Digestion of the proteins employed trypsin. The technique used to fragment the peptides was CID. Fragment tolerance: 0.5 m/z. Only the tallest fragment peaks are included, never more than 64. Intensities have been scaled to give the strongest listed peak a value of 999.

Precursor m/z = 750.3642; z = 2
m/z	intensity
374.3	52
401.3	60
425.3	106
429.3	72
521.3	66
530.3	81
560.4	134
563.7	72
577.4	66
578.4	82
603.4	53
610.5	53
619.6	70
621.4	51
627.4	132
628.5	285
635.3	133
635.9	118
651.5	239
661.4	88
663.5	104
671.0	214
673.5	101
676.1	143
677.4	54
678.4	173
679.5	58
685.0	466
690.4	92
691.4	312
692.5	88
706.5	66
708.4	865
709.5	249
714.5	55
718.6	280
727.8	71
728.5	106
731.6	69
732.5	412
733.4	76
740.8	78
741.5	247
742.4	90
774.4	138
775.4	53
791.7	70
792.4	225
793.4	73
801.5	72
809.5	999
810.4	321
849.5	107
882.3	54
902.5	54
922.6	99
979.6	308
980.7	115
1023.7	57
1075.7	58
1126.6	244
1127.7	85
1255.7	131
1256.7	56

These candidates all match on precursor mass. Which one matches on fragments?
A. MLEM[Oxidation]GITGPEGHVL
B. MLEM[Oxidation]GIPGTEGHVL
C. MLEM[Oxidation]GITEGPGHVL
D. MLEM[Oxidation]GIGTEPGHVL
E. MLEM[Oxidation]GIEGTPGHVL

MLEM[Oxidation]GITGPEGHVL, option A. Matching the b and y ions to the spectrum gives 19 for A, 15 for B, 17 for C, 17 for D and 15 for E.

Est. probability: 0.99
Annotated peaks:
374.3 b3
425.3 y4
521.3 b4
560.4 b5-18
628.5 y12^2
635.3 b12^2
651.5 y6
673.5 b6-18
676.1 y13-18^2 or b13-18^2
685.0 y13^2 or b13^2
690.4 y7-18
691.4 b6
692.5 b6 13C
708.4 y7
709.5 y7 13C
741.5 prec-18^2
774.4 b7-18
792.4 b7
793.4 b7 13C
809.5 y8
810.4 y8 13C
849.5 b8
922.6 y9
979.6 y10
980.7 y10 13C
1075.7 b10
1126.6 y11
1127.7 y11 13C
1255.7 y12
1256.7 y12 13C